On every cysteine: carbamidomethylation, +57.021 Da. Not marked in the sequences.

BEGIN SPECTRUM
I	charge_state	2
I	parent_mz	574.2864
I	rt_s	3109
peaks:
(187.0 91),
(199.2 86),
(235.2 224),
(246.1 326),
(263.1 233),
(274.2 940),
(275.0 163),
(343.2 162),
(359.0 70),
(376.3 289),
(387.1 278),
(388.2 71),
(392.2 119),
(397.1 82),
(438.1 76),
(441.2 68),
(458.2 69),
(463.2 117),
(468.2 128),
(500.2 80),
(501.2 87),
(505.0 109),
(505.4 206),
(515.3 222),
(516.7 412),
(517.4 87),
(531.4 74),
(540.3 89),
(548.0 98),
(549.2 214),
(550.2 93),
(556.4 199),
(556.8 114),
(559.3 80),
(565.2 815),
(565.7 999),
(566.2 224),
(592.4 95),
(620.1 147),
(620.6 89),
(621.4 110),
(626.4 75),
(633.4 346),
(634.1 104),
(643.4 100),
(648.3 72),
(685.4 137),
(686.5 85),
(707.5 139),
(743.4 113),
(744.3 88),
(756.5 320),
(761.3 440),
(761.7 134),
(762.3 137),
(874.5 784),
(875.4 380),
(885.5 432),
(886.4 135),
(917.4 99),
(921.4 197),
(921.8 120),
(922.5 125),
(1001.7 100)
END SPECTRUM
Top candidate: SWLQQETQK (99%)
Elemental formula: C50H78N14O17 | Calculated monoisotopic mass: 1146.5669 Da | Precursor error: -7.6 ppm | Share of listed intensity explained: 43% | Protein: 3-hydroxy-3-methylglutaryl coenzyme A reductase (AB1Y20_021027, A0AB34JIG5)
Peak labels: a2 = 246.1; b2 = 274.2; y3 = 376.3; b3 = 387.1; b3+i = 388.2; y4 = 505.4; b4 = 515.3; parent-18^2 = 565.7; b5-17 = 626.4; y5 = 633.4; b5 = 643.4; y6-18 = 743.4; y6 = 761.3; y7 = 874.5; y7+i = 875.4

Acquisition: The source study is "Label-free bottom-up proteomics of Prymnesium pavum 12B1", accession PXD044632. Derived from Prymnesium parvum. The sample: strain: 12B1; material: lyophilized cell pellet; extract: tryptic peptides (urea/SDS lysate). Digestion protease: trypsin. Spectra were recorded on Orbitrap Fusion using CID fragmentation. Fragments were measured at unit resolution, so match them within 0.5 m/z.